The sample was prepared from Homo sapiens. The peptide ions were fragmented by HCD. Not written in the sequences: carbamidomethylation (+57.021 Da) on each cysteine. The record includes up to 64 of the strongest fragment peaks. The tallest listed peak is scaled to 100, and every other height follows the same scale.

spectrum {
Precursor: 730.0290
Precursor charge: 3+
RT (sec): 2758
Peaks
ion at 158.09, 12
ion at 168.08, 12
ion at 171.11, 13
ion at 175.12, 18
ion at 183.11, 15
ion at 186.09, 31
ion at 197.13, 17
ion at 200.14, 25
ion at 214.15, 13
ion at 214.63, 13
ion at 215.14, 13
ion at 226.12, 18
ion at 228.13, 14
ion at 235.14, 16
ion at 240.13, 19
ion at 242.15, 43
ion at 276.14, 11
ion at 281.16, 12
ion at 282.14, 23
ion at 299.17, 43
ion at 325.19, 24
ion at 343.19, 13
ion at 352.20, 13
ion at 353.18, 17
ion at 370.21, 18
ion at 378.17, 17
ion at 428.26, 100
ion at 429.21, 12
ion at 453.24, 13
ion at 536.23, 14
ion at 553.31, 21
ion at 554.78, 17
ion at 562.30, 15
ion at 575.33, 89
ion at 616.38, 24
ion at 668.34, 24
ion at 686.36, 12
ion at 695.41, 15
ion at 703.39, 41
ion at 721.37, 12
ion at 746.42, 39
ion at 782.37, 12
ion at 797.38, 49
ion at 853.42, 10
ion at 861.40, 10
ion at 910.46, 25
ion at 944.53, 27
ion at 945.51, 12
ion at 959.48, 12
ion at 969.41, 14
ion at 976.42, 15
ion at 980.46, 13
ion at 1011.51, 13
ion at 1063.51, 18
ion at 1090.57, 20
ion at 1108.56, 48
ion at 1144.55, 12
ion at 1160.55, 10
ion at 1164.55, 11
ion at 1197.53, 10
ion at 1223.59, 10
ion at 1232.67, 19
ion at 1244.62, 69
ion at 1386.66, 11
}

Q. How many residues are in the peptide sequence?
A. 18 residues long.

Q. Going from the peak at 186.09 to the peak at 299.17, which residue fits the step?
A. Peak-to-peak difference 113.08; matches leucine or isoleucine (L/I), residue mass 113.08.

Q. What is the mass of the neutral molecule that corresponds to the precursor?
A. The calculation (m/z − 1.00728) × 3 returns 2187.065 Da.

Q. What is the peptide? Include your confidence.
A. QGIFVEKYDPTIEDSYRK
Est. probability: 90%

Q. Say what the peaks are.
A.
y4 553.31
y5 668.34
y6 797.38
y7 910.46
y8 1011.51
y9 1108.56
y9^2 554.78
y10 1223.59
y11 1386.66
b2 186.09
b3 299.17
b2-H2O 168.08
b3-H2O 281.16
b3-NH3 282.14
b4-NH3 429.21
b9-NH3 1063.51
b10-NH3 1160.55
a2 158.09

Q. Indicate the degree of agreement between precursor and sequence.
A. The theoretical m/z is 730.0355, which gives an error of -9.0 ppm.

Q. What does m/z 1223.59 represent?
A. That's y10 at m/z 1223.59, in other words the last 10 residues (DPTIEDSYRK), charge 1+.

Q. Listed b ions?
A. b2 and b3.

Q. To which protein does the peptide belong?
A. Ras-related protein Rap-1A (RAP1A, P62834), residues 25 to 42 (not unique: other genes encoding it, 1).